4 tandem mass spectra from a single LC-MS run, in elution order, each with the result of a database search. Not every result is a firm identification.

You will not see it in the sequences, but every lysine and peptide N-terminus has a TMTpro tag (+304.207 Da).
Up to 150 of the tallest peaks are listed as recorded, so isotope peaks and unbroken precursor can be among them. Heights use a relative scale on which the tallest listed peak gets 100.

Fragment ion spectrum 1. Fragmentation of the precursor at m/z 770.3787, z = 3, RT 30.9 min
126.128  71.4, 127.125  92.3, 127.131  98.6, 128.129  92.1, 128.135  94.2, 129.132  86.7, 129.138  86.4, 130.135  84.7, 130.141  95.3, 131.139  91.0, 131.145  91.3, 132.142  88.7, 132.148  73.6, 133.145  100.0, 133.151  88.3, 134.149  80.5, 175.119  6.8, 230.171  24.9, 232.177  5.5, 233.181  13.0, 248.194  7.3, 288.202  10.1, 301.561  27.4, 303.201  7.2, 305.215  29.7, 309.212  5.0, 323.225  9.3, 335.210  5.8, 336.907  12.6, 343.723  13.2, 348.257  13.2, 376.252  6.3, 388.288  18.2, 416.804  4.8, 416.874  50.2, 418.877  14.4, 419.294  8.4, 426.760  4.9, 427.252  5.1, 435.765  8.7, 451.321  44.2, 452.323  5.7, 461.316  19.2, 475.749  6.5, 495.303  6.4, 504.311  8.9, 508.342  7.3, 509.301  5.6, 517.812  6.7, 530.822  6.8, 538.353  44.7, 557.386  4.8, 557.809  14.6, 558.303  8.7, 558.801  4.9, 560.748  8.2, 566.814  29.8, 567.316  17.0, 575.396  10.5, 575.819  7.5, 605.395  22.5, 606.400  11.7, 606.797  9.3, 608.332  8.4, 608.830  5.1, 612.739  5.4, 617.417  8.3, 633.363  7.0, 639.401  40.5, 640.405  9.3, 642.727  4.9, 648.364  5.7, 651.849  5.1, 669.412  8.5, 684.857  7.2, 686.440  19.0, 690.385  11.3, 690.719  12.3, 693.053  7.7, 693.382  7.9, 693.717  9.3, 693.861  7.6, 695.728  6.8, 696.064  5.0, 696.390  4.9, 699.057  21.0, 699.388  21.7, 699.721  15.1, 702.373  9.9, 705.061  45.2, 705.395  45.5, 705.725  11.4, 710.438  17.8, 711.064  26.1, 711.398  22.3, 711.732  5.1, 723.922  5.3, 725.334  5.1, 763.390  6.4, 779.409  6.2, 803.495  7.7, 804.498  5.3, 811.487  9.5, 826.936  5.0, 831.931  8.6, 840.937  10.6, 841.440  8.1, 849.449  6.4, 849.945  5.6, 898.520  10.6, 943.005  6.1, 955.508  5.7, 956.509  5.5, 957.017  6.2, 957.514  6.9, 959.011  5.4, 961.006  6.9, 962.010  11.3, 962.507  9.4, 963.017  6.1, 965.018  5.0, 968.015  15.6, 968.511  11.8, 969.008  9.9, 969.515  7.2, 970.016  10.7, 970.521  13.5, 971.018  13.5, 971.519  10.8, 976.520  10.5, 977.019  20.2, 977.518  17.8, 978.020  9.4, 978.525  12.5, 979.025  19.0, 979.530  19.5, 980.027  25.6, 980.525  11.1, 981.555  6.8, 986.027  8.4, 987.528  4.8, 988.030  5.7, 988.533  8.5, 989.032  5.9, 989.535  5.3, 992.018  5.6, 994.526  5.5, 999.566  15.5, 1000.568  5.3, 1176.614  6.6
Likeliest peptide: RRS(+79.97)PSFDT(+79.97)STATSK, probability 50% / RRS(+79.97)PSFDTS(+79.97)TATSK, probability 40% / RRS(+79.97)PS(+79.97)FDTSTATSK, probability 10%
Protein: Protein dispatched homolog 2 (Disp2, Q8CIP5)
Position in protein: 1117-1130
Taxon: Mus musculus
Precursor neutral mass: 2308.114 Da
Fragment ions under the best match: 451.32 -> y(1), 538.35 -> y(2), 639.40 -> y(3), 710.44 -> y(4), 811.49 -> y(5), 898.52 -> y(6), 461.32 -> b(1), 617.42 -> b(2), 309.21 -> b(2)^2, 981.56 -> y(7)-H3PO4, 686.44 -> b(3)-H3PO4, 343.72 -> b(3)-H3PO4^2, 435.77 -> b(5)-H3PO4^2, 475.75 -> b(5)-H2O^2, 509.30 -> b(6)-H3PO4^2, 566.81 -> b(7)-H3PO4^2, 606.80 -> b(7)-H2O^2, 305.22 -> cleaved tag, 126.13 -> reporter, 127.13 -> reporter, 127.13 -> reporter, 128.13 -> reporter, 128.14 -> reporter, 129.13 -> reporter, 129.14 -> reporter, 130.14 -> reporter, 130.14 -> reporter, 131.14 -> reporter, 131.15 -> reporter, 132.14 -> reporter, 132.15 -> reporter, 133.15 -> reporter, 133.15 -> reporter, 134.15 -> reporter, 452.32 -> y(1)+i, 567.32 -> b(7)-H3PO4^2+i, 640.41 -> y(3)+i

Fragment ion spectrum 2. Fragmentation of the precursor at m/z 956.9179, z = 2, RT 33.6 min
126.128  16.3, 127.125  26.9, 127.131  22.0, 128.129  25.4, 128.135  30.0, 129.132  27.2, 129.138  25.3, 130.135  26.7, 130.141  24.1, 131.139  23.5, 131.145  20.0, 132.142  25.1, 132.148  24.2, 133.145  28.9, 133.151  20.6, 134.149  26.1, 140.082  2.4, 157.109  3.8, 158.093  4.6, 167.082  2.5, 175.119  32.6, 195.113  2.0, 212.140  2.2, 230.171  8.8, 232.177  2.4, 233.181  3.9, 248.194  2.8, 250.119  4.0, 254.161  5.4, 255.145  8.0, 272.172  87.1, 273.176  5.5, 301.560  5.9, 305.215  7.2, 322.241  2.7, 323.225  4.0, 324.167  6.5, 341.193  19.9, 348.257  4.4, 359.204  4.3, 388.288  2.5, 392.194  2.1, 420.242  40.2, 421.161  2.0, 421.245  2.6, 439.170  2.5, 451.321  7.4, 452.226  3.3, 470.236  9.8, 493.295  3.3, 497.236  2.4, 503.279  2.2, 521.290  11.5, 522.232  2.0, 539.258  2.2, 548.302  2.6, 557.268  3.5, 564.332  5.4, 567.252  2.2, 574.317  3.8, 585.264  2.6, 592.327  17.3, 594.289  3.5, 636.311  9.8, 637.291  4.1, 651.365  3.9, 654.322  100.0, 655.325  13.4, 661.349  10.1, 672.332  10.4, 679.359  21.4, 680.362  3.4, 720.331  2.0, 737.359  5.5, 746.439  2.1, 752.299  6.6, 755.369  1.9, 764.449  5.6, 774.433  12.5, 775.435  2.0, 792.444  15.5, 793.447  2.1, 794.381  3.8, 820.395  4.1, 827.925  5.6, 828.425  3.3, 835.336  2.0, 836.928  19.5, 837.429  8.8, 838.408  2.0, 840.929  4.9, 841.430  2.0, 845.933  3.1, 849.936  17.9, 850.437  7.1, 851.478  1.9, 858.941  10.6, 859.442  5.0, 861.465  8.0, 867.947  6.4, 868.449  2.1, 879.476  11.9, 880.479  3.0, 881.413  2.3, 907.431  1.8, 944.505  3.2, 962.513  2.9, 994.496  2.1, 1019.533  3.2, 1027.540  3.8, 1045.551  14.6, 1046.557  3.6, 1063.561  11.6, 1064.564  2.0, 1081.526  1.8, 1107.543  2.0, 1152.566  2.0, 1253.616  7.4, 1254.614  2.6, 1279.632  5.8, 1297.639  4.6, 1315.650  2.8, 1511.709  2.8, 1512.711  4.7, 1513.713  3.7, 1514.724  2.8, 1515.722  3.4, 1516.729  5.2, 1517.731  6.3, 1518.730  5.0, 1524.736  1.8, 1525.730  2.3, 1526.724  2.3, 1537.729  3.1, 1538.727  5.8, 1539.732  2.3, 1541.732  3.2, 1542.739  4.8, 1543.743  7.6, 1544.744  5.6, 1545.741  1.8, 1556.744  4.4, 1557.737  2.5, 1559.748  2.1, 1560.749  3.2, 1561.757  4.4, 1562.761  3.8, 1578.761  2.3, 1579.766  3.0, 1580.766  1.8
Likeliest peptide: DTASLSTT(+79.97)PSES(+79.97)PR, probability 85% / DTASLST(+79.97)TPSES(+79.97)PR, probability 10%
Molecular formula: C66[13C]7H124N18[15N]2O35P2
Share of listed intensity explained: 70%
Protein: Gephyrin (Gphn, Q8BUV3)
Position in protein: 259-272
Taxon: Mus musculus
Precursor neutral mass: 1911.821 Da
Fragment ions under the best match: 175.12 -> y(1), 272.17 -> y(2), 439.17 -> y(3), 752.30 -> y(6), 420.24 -> b(1), 521.29 -> b(2), 592.33 -> b(3), 679.36 -> b(4), 792.44 -> b(5), 879.48 -> b(6), 157.11 -> y(1)-H2O, 158.09 -> y(1)-NH3, 254.16 -> y(2)-H2O, 255.15 -> y(2)-NH3, 341.19 -> y(3)-H3PO4, 421.16 -> y(3)-H2O, 470.24 -> y(4)-H3PO4, 557.27 -> y(5)-H3PO4, 654.32 -> y(6)-H3PO4, 835.34 -> y(7)-H3PO4, 503.28 -> b(2)-H2O, 574.32 -> b(3)-H2O, 661.35 -> b(4)-H2O, 774.43 -> b(5)-H2O, 861.47 -> b(6)-H2O, 962.51 -> b(7)-H2O, 1063.56 -> b(8)-H3PO4, 493.30 -> a(2), 564.33 -> a(3), 651.37 -> a(4), 764.45 -> a(5), 851.48 -> a(6), 305.22 -> cleaved tag, 126.13 -> reporter, 127.13 -> reporter, 127.13 -> reporter, 128.13 -> reporter, 128.14 -> reporter, 129.13 -> reporter, 129.14 -> reporter, 130.14 -> reporter, 130.14 -> reporter, 131.14 -> reporter, 131.15 -> reporter, 132.14 -> reporter, 132.15 -> reporter, 133.15 -> reporter, 133.15 -> reporter, 134.15 -> reporter, 273.18 -> y(2)+i, 421.25 -> b(1)+i, 655.33 -> y(6)-H3PO4+i, 680.36 -> b(4)+i, 775.44 -> b(5)-H2O+i, 793.45 -> b(5)+i, 880.48 -> b(6)+i, 1064.56 -> b(8)-H3PO4+i

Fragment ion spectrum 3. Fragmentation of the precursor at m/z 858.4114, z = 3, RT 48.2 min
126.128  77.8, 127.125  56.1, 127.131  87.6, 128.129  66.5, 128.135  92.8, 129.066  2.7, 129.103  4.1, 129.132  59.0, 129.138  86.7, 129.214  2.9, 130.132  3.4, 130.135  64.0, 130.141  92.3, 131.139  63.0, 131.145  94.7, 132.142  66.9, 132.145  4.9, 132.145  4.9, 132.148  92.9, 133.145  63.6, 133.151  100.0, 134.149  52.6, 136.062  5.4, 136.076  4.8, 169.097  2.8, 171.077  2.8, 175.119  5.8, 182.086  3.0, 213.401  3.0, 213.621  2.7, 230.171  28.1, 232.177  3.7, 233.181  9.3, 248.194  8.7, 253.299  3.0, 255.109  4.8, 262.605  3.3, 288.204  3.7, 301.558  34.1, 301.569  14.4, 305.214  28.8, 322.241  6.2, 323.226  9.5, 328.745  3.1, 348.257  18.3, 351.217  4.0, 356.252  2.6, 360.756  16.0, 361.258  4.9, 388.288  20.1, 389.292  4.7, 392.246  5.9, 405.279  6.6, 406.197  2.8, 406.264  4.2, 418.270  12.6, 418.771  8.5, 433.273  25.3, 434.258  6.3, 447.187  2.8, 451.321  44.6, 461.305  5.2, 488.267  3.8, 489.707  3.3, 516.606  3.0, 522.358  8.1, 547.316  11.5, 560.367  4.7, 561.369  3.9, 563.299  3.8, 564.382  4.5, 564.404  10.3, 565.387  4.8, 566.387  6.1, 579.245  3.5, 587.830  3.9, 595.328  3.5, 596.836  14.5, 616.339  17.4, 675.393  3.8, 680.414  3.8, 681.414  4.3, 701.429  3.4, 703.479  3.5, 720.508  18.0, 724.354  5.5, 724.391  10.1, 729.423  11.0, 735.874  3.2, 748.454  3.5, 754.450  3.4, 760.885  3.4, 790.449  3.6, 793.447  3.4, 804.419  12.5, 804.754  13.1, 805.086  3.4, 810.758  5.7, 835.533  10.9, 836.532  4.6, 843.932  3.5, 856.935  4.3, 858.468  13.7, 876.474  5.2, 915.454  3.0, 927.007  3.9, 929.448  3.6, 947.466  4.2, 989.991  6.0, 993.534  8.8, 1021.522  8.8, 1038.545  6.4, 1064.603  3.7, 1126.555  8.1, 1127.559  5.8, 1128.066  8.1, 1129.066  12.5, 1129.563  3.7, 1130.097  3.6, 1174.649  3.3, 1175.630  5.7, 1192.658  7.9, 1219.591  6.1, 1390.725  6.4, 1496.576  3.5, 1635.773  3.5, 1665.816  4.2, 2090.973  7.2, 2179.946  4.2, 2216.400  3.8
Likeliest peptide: QNS(+79.97)LEYM(+15.99)DQNDDRLK, probability 90% / QNSLEY(+79.97)M(+15.99)DQNDDRLK, probability 10%
Molecular formula: C92[13C]14H172N25[15N]4O40PS
Share of listed intensity explained: 75%
Protein: Hepatic and glial cell adhesion molecule (Hepacam, Q640R3)
Position in protein: 278-292
Taxon: Mus musculus
Precursor neutral mass: 2572.212 Da
Fragment ions under the best match: 451.32 -> y(1), 564.40 -> y(2), 720.51 -> y(3), 360.76 -> y(3)^2, 835.53 -> y(4), 418.27 -> y(4)^2, 1064.60 -> y(6), 1192.66 -> y(7), 596.84 -> y(7)^2, 433.27 -> b(1), 547.32 -> b(2), 703.48 -> y(3)-NH3, 1174.65 -> y(7)-H2O, 1175.63 -> y(7)-NH3, 587.83 -> y(7)-H2O^2, 1390.73 -> y(9)-CH4SO, 616.34 -> b(3)-H3PO4, 729.42 -> b(4)-H3PO4, 1021.52 -> b(6)-H3PO4, 405.28 -> a(1), 406.20 -> int LEY, 136.08 -> imm. Y, 305.21 -> cleaved tag, 126.13 -> reporter, 127.13 -> reporter, 127.13 -> reporter, 128.13 -> reporter, 128.14 -> reporter, 129.13 -> reporter, 129.14 -> reporter, 130.13 -> reporter, 130.14 -> reporter, 130.14 -> reporter, 131.14 -> reporter, 131.15 -> reporter, 132.14 -> reporter, 132.15 -> reporter, 132.15 -> reporter, 132.15 -> reporter, 133.15 -> reporter, 133.15 -> reporter, 134.15 -> reporter, 361.26 -> y(3)^2+i, 418.77 -> y(4)^2+i, 836.53 -> y(4)+i

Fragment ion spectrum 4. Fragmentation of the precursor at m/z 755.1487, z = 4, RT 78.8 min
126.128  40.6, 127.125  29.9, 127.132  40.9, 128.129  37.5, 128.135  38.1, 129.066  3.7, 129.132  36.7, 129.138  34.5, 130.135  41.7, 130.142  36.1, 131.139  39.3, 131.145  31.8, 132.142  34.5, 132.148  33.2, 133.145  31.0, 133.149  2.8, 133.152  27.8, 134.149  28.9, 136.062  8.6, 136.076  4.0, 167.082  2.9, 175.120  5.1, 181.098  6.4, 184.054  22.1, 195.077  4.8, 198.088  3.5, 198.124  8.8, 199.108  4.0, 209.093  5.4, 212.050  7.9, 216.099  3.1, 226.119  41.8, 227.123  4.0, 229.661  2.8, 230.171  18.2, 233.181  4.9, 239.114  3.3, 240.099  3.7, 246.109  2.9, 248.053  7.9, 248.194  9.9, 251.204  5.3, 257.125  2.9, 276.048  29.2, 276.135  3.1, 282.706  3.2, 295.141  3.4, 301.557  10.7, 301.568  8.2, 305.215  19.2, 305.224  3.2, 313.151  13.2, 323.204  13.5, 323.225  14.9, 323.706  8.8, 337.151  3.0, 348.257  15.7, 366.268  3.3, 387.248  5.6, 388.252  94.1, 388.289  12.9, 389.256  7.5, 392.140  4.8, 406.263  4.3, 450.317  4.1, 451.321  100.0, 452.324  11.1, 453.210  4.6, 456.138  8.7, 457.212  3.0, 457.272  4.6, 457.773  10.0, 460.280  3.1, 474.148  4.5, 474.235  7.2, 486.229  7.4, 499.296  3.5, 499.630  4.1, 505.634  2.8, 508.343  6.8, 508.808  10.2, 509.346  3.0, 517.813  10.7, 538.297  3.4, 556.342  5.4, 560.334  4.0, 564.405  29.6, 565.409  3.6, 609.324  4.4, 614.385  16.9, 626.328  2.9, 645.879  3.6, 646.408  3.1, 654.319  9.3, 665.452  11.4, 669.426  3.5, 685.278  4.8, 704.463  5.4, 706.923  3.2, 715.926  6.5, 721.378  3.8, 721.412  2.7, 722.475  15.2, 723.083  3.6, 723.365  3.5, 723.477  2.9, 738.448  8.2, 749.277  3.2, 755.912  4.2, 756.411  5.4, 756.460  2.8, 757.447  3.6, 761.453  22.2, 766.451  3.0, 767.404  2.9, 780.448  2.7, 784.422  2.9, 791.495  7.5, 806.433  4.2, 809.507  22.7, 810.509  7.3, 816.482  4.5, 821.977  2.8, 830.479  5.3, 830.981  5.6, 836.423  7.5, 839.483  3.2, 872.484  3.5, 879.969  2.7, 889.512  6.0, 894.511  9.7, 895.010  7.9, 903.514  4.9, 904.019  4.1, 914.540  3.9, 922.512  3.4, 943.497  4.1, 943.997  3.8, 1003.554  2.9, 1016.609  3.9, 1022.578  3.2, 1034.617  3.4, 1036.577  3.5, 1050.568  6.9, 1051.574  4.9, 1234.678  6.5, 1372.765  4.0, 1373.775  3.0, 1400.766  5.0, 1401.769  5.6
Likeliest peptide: T(+79.97)PALS(+79.97)PQRPLTTQQPQSGTLK, probability 99%
Molecular formula: C113[13C]14H217N31[15N]4O44P2
Share of listed intensity explained: 55%
Protein: Synapsin-2 (Syn2, Q64332)
Position in protein: 422-442
Taxon: Mus musculus
Precursor neutral mass: 3016.566 Da
Fragment ions: 451.32 -> y(1), 564.41 -> y(2), 282.71 -> y(2)^2, 665.45 -> y(3), 722.48 -> y(4), 809.51 -> y(5), 1034.62 -> y(7), 517.81 -> y(7)^2, 486.23 -> b(1), 654.32 -> b(3), 767.40 -> b(4), 704.46 -> y(4)-H2O, 791.50 -> y(5)-H2O, 460.28 -> y(6)-H2O^2, 1016.61 -> y(7)-H2O, 508.81 -> y(7)-H2O^2, 556.34 -> b(3)-H3PO4, 669.43 -> b(4)-H3PO4, 836.42 -> b(5)-H3PO4, 609.32 -> b(8)-H3PO4^2, 943.50 -> b(14)-H3PO4^2, 626.33 -> a(3), 246.11 -> int SGT, 295.14 -> int PQS-H2O, 313.15 -> int PQS, 305.22 -> cleaved tag, 126.13 -> reporter, 127.13 -> reporter, 127.13 -> reporter, 128.13 -> reporter, 128.14 -> reporter, 129.13 -> reporter, 129.14 -> reporter, 130.14 -> reporter, 130.14 -> reporter, 131.14 -> reporter, 131.15 -> reporter, 132.14 -> reporter, 132.15 -> reporter, 133.15 -> reporter, 133.15 -> reporter, 133.15 -> reporter, 134.15 -> reporter, 452.32 -> y(1)+i, 565.41 -> y(2)+i, 723.48 -> y(4)+i, 810.51 -> y(5)+i, 944.00 -> b(14)-H3PO4^2+i

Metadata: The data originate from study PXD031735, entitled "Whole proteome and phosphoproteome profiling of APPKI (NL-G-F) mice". Taxon: Mus musculus. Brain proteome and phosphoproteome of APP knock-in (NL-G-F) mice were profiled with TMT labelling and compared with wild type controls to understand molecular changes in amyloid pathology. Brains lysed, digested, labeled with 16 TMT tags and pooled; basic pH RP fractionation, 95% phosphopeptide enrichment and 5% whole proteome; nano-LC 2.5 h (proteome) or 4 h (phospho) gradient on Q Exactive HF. The sample: material: brain. Digestion of the proteins employed trypsin. These are HCD spectra acquired on Q Exactive HF.